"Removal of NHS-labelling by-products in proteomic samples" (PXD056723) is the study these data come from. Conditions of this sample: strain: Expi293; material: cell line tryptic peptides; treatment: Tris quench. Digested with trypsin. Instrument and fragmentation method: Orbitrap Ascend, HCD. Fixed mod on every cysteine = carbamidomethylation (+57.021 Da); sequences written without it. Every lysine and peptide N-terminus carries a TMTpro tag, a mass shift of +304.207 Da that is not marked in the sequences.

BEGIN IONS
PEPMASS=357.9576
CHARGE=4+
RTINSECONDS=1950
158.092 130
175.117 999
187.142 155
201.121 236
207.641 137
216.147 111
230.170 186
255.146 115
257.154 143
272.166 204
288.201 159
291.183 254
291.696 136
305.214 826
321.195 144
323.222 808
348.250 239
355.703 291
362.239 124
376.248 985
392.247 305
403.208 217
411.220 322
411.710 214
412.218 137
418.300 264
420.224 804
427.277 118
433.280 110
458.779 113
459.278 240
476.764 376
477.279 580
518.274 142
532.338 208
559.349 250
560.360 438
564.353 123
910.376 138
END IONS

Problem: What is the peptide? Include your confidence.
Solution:
* ATLEEHLRR | high, 99%

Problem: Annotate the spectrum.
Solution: y1-NH3 at 158.09, y1 at 175.12, y4 2+ at 291.18, cleaved tag at 305.21, a1 at 348.25, y5 2+ at 355.70, b1 at 376.25, y6-H2O 2+ at 411.22, y6-NH3 2+ at 411.71, y6 2+ at 420.22, y3-NH3 at 427.28, y7 2+ at 476.76

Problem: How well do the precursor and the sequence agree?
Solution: The theoretical value, m/z 357.9615, yields a relative error of -10.9 ppm.